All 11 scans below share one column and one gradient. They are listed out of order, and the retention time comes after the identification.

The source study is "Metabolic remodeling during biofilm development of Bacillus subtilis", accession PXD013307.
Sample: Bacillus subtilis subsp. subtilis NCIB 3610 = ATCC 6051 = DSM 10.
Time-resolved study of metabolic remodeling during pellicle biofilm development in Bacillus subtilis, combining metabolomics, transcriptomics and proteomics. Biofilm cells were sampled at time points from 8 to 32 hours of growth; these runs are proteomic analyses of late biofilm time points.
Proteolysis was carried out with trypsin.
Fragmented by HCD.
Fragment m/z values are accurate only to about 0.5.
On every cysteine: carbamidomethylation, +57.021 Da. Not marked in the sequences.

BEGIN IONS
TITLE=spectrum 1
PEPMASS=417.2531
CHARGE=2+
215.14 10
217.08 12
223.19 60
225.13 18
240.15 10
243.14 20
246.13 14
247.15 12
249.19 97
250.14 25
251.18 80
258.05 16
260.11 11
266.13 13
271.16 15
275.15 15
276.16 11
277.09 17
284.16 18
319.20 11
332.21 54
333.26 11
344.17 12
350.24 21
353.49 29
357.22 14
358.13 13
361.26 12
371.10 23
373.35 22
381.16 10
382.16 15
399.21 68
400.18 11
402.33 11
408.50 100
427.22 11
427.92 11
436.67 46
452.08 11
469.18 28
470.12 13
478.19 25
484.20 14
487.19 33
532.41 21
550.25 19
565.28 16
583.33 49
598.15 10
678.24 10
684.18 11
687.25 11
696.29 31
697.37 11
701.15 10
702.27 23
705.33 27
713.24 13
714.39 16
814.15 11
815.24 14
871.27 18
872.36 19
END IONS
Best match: HLVISHK, near certain
Fragment ions:
223.19: a2
251.18: b2
266.13: y2-H2O
284.16: y2
332.21: b3-H2O
350.24: b3
371.10: y3
408.50: p-H2O++
484.20: y4
550.25: b5
583.33: y5
687.25: b6
696.29: y6
697.37: y6 13C
Eluted at 16.5 min

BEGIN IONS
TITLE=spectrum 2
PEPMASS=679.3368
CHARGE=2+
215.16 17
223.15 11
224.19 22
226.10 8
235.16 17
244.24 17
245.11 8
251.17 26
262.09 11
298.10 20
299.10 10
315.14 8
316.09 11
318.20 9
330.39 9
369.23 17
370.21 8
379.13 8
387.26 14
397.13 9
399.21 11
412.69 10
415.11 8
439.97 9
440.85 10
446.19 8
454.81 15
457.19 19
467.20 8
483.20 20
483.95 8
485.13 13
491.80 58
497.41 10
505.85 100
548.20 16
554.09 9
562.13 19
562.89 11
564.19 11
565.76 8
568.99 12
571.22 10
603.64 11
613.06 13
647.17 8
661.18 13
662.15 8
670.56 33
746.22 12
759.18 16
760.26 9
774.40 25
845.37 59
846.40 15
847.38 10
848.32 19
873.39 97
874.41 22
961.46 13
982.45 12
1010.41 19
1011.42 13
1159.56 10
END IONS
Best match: WNRPGYVHLTD, near certain
Fragment ions:
235.16: y2
457.19: b3
467.20: y4-H2O
485.13: y4
505.85: b8++
554.09: b4
670.56: p-H2O++
774.40: b6
873.39: b7
874.41: b7 13C
1010.41: b8
1011.42: b8 13C
Eluted at 31.3 min

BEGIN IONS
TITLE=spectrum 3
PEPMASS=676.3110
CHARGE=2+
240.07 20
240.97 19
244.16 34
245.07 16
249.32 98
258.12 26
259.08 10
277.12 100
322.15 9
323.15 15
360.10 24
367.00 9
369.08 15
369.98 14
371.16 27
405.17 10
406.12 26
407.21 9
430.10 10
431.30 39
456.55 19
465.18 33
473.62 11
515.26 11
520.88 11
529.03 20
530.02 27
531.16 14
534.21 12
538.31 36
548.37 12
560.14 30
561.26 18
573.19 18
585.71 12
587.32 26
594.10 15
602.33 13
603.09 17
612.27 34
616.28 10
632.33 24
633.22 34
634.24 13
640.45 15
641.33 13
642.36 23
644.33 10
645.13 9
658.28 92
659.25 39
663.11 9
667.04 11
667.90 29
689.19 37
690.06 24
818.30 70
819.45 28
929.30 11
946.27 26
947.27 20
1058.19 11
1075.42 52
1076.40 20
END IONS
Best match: FEEQEEEAGRK, near certain
Fragment ions:
277.12: b2
360.10: y3
406.12: b3
407.21: b3 13C
431.30: y4
473.62: y8++
534.21: b4
538.31: y9++
560.14: y5
663.11: b5
689.19: y6
818.30: y7
819.45: y7 13C
929.30: y8-NH3
946.27: y8
947.27: y8 13C
1075.42: y9
1076.40: y9 13C
Eluted at 16.1 min

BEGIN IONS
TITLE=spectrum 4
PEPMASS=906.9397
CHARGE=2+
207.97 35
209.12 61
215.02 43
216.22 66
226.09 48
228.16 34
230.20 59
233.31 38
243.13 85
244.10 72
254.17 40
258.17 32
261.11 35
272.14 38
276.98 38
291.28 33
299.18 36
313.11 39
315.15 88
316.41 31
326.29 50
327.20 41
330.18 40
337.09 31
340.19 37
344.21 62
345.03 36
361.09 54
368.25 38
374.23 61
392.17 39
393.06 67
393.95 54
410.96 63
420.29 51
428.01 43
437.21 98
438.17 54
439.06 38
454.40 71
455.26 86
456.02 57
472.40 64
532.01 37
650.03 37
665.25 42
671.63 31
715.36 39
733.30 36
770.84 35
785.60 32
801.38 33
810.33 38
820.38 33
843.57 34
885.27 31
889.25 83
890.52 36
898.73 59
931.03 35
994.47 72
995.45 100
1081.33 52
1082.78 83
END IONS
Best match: KNTQPYSSPCAGSIFR, near certain
Fragment ions:
226.09: b2-NH3
243.13: b2
344.21: b3
454.40: y8++
455.26: b4-NH3
715.36: b6-NH3
801.38: b7-H2O
810.33: y7
994.47: y9
Eluted at 32.4 min

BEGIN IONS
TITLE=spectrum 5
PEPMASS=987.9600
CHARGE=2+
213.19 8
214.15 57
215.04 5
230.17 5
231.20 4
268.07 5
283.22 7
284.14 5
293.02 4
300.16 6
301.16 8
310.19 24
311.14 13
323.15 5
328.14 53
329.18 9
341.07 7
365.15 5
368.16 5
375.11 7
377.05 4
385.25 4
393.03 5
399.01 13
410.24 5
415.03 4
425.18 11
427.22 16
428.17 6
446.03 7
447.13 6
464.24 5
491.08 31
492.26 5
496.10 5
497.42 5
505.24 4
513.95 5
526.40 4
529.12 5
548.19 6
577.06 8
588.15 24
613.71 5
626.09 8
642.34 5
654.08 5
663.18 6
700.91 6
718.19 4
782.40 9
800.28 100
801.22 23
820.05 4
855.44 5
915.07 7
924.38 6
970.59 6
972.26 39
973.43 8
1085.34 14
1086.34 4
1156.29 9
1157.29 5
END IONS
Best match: NVNVSGFTAIGDPDYDYK, near certain
Fragment ions:
214.15: b2
293.02: y2-NH3
300.16: a3
310.19: y2 or b3-H2O
328.14: b3
399.01: a4
410.24: b4-NH3
425.18: y3
427.22: b4
428.17: b4 13C
496.10: b5-H2O
588.15: y4
718.19: b7
782.40: y6-H2O
800.28: y6
801.22: y6 13C
972.26: y8
973.43: y8 13C
1085.34: y9
1086.34: y9 13C
1156.29: y10
1157.29: y10 13C
Eluted at 44.5 min

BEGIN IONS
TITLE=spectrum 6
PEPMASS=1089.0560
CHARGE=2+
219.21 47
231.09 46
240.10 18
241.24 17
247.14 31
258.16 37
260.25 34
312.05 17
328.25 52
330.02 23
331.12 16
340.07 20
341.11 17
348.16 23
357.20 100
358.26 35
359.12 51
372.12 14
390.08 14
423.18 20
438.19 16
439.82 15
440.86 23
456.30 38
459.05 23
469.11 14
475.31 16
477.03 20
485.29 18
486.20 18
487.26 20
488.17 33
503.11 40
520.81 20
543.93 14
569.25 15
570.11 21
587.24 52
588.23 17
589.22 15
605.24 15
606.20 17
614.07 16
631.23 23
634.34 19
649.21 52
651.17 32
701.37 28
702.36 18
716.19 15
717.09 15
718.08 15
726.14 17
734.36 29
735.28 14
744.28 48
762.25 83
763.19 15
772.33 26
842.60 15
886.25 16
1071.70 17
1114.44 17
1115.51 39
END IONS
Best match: FVTEQEVTETQLANTEPLK, near certain
Fragment ions:
219.21: a2
247.14: b2
260.25: y2
348.16: b3
357.20: y3
358.26: y3 13C
486.20: y4
587.24: y5 or b5-H2O
605.24: b5
701.37: y6
734.36: b6
735.28: b6 13C
772.33: y7
1114.44: y10
Eluted at 41.6 min

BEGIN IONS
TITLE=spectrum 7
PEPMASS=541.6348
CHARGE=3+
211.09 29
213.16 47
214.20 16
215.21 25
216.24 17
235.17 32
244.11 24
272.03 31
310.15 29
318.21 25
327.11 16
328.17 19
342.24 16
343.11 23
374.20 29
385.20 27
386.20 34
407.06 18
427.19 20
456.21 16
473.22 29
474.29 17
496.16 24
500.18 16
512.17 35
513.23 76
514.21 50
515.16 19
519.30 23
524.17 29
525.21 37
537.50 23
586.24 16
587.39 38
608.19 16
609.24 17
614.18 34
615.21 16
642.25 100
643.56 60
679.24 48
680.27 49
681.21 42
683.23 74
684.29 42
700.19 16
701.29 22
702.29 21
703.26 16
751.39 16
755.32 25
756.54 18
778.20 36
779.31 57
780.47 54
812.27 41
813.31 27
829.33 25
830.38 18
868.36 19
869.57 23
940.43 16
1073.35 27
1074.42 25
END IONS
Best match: RIDAGEIGKPIYYK, near certain
Fragment ions:
310.15: y2
342.24: y5++
385.20: b3
456.21: b4
473.22: y3
496.16: b5-NH3
513.23: b5
519.30: b10++
586.24: y4
642.25: b6
683.23: y5
684.29: y5 13C
755.32: b7
812.27: b8
813.31: b8 13C
868.36: y7
940.43: b9
Eluted at 30.7 min

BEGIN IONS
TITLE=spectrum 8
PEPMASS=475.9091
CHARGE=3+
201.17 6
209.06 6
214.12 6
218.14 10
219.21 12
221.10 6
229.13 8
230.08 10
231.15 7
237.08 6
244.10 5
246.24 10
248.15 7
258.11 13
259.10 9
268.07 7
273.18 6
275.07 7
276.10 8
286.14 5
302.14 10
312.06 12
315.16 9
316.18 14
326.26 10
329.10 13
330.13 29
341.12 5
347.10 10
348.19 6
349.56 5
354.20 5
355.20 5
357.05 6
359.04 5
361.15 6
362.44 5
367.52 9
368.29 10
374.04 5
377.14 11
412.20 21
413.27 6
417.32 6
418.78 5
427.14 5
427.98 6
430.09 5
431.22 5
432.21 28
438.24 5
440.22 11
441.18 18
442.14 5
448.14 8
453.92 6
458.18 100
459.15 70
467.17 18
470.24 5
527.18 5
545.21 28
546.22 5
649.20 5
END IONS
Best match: VHHYNTEPSTIK, near certain
Fragment ions:
219.21: b2-H2O
237.08: b2
326.26: b5++
361.15: y3
377.14: b6++
432.21: b7-H2O++
441.18: b7++
545.21: y5
546.22: y5 13C
Eluted at 17.6 min

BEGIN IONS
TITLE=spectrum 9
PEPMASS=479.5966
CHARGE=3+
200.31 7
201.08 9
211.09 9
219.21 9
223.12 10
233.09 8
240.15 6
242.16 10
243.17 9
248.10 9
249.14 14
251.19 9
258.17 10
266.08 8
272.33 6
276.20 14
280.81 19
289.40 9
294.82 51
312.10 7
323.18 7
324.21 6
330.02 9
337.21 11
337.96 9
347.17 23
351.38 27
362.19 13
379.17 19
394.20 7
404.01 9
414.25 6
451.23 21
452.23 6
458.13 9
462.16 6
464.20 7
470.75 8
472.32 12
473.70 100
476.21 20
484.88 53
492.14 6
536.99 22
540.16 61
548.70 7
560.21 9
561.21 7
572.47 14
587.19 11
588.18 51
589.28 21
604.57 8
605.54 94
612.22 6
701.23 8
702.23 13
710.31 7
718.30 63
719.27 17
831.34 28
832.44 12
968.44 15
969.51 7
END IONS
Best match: QVLQHIIEEAEK, near certain
Fragment ions:
211.09: b2-NH3
276.20: y2
323.18: b3-H2O
347.17: y3
404.01: y10+++
451.23: b4-H2O
458.13: y4-H2O
472.32: b8-H2O++
473.70: p-H2O+++
476.21: y4
484.88: y8++
536.99: b9-H2O++
548.70: y9++
572.47: b10-H2O++
587.19: y5-H2O
588.18: y5-NH3 or b5-H2O
605.54: y10++
718.30: y6
831.34: y7
968.44: y8
969.51: y8 13C
Eluted at 37.9 min

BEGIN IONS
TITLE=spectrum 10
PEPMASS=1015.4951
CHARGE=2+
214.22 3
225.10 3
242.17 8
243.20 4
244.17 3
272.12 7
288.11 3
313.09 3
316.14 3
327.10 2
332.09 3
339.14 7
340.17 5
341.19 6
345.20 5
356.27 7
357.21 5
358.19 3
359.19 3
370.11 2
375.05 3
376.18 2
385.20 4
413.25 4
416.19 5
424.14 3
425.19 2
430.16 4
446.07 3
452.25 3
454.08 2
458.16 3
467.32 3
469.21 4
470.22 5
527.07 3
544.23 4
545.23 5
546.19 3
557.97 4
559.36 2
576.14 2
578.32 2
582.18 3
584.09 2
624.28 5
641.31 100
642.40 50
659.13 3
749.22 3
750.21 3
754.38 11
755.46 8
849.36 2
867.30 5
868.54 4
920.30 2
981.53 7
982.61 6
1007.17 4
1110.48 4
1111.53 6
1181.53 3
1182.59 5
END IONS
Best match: AAEWSGCSAENLIPGAAGLR, near certain
Fragment ions:
272.12: b3
288.11: y2
345.20: y3
416.19: y4
430.16: a4
458.16: b4
469.21: y5-H2O
470.22: y5-NH3
527.07: b5-H2O
544.23: y6
545.23: b5
584.09: b6-H2O
624.28: y7-NH3
641.31: y7
642.40: y7 13C
754.38: y8
920.30: b9
981.53: y10
1110.48: y11
1181.53: y12
Eluted at 47.8 min

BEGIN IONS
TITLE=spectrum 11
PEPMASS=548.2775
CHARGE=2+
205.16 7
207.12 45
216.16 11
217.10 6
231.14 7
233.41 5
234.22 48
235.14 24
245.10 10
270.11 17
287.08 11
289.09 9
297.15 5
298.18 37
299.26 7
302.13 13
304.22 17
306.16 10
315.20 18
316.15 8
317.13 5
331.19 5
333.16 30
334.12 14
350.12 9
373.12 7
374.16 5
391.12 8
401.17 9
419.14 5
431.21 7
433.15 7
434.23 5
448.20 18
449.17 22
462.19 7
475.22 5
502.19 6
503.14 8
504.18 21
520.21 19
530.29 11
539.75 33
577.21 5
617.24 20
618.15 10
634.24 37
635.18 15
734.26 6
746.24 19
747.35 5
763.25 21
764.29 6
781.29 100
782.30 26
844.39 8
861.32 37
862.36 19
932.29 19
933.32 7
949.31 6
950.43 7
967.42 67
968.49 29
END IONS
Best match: KWFGEDVSK, near certain
Fragment ions:
234.22: y2
287.08: a2
289.09: y5++
297.15: b2-H2O
298.18: b2-NH3
315.20: b2 or y3-H2O
333.16: y3
391.12: y7++
431.21: y4-NH3
448.20: y4
462.19: b3
502.19: b4-NH3
577.21: y5
617.24: y6-NH3
618.15: y6-NH3 13C
634.24: y6
635.18: y6 13C
746.24: b6-NH3
747.35: b6-NH3 13C
763.25: b6
781.29: y7
782.30: y7 13C
844.39: b7-H2O
932.29: b8-NH3
933.32: b8-NH3 13C
950.43: y8-NH3
967.42: y8
968.49: y8 13C
Eluted at 27.6 min